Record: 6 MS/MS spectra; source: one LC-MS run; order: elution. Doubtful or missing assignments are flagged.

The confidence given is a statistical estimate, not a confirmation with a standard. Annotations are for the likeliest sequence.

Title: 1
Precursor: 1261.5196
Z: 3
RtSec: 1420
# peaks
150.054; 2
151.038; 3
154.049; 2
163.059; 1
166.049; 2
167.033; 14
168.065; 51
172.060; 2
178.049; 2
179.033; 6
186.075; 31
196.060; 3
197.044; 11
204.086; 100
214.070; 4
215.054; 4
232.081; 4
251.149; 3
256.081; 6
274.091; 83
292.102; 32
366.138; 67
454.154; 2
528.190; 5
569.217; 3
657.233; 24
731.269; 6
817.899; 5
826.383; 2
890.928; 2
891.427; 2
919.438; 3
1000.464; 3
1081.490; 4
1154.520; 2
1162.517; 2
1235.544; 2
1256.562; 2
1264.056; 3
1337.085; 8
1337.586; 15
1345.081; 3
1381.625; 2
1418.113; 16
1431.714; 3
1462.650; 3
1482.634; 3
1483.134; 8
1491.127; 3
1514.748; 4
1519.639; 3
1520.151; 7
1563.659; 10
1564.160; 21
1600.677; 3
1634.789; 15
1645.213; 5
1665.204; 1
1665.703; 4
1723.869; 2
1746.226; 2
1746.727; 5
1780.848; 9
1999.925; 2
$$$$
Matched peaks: {"y(6)": 826.383, "b(2) +IH": 251.149, "ox HexNAc-2H2O": 168.065, "ox HexNAc-H2O": 186.075, "ox HexNAc": 204.086, "ox NeuAc-H2O": 274.091, "ox NeuAc": 292.102, "ox HexHexNAc": 366.138, "ox Hex2HexNAc": 528.190, "ox HexHexNAcNeuAc": 657.233, "Y1(2+)": 817.899, "Y1+Fuc(2+)": 890.928, "Y2(2+)": 919.438, "Y3(2+)": 1000.464, "Y4(2+)": 1081.490, "Y5(2+)": 1162.517, "Y0": 1431.714, "Y1": 1634.789, "Y1+Fuc": 1780.848, "Y3": 1999.925, "Y1+Fuc(2+) iso1": 891.427}
Sequence: IHQN[Glycan:HexNAc4Hex5Fuc1NeuAc2]ITYQVC[Carbamidomethyl]R [0.90]
Molecular formula: C151H244N26O83S | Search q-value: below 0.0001

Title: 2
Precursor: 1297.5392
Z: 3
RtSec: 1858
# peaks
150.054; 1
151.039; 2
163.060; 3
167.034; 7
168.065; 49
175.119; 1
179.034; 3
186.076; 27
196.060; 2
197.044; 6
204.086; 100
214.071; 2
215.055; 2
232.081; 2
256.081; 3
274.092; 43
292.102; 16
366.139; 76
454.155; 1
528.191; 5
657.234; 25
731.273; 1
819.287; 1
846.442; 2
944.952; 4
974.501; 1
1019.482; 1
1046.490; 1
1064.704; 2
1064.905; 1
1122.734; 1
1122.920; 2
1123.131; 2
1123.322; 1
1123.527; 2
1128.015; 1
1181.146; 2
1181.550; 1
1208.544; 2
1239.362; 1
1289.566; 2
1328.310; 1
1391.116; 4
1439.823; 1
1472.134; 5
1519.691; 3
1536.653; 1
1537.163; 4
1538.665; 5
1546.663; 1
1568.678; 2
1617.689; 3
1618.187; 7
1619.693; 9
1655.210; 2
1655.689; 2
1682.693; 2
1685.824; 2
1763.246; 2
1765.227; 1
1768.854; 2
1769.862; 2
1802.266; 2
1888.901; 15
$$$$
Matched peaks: {"y(1) +R": 175.119, "y(8)": 846.442, "y(9) +Q": 974.501, "ox HexNAc-2H2O": 168.065, "ox HexNAc-H2O": 186.076, "ox HexNAc": 204.086, "ox NeuAc-H2O": 274.092, "ox NeuAc": 292.102, "ox HexHexNAc": 366.139, "ox Hex2HexNAc": 528.191, "ox HexHexNAcNeuAc": 657.234, "Y1(2+)": 944.952, "Y2(2+)": 1046.490, "Y4(2+)": 1208.544, "Y5(2+)": 1289.566, "Y0": 1685.824, "Y1": 1888.901}
Sequence: FN[Glycan:HexNAc4Hex5NeuAc2]SSYLQGTNQITGR [0.90]
Molecular formula: C156H248N28O86 | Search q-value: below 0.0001

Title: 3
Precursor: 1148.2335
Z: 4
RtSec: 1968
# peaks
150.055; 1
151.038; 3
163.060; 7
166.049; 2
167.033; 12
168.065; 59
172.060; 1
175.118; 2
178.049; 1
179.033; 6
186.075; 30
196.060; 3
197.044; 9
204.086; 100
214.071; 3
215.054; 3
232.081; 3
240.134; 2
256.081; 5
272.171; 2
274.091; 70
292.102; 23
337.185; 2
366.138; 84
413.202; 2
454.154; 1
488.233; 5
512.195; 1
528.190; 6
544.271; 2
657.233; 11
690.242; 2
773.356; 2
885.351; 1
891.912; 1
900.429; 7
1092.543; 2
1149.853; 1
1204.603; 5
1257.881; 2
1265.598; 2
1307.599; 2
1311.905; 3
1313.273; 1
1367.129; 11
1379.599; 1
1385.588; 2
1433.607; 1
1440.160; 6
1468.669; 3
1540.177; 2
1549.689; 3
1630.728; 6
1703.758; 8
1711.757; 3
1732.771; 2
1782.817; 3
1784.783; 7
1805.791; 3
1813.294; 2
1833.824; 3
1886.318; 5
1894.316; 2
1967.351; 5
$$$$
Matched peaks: none made
Sequence: no reliable match

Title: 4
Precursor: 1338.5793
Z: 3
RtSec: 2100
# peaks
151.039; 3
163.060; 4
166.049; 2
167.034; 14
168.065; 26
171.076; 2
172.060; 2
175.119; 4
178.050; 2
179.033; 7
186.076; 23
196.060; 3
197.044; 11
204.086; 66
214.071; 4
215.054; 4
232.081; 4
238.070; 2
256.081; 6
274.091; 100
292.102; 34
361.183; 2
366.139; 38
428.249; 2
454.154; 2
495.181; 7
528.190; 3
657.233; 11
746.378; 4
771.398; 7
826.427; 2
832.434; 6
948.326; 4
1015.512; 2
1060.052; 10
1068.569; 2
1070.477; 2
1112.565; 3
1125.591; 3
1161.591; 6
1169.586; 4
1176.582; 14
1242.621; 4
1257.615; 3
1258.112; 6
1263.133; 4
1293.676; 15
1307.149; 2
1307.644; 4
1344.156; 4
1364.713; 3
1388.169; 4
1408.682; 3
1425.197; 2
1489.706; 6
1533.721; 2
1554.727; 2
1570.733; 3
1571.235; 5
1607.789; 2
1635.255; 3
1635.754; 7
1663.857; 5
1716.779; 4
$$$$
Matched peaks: none made
Sequence: unknown

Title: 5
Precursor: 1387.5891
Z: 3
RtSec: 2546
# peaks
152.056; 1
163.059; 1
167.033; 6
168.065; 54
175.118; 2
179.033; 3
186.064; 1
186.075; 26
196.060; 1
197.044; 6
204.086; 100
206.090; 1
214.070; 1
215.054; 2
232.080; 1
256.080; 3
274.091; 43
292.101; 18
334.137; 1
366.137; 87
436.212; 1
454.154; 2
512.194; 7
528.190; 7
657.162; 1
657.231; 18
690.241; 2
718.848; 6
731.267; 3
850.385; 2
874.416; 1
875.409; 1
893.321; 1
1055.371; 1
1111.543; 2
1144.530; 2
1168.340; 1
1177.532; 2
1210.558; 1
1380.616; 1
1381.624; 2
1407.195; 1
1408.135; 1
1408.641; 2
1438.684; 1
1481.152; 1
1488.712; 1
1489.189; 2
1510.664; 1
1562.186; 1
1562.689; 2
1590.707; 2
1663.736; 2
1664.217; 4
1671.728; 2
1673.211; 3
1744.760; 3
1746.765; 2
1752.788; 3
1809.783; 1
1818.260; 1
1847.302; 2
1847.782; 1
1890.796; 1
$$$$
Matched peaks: {"y(1) +R": 175.118, "y(4) +SSS": 436.212, "b(10)": 1111.543, "b(13) +PTE": 1438.684, "ox HexNAc-2H2O": 168.065, "ox HexNAc-H2O": 186.075, "ox HexNAc": 204.086, "ox NeuAc-H2O": 274.091, "ox NeuAc": 292.101, "ox HexHexNAc": 366.137, "ox Hex2HexNAc": 528.190, "ox HexHexNAcNeuAc": 657.231, "Y1(2+)": 1144.530, "Y4(2+)": 1408.135, "internal-DAF": 334.137, "Y4(2+) iso1": 1408.641}
Sequence: LDAFFALEGFPTEPNSSSR plus an N-glycan near 2076 Da; its composition is open [0.90]

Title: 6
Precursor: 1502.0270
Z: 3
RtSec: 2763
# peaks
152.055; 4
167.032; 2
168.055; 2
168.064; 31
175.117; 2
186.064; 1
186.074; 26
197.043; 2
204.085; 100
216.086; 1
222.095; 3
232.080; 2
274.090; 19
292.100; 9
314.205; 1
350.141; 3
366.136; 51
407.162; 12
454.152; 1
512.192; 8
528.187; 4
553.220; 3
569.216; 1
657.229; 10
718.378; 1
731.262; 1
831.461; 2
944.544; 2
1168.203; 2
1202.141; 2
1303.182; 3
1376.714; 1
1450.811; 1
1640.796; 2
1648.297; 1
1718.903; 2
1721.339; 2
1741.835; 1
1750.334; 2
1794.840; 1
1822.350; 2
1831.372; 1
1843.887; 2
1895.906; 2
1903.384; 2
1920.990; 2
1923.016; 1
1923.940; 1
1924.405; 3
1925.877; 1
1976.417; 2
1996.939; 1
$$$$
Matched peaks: none made
Sequence: none found

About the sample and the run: Digestion protease: trypsin. Note that fragmentation was by HCD.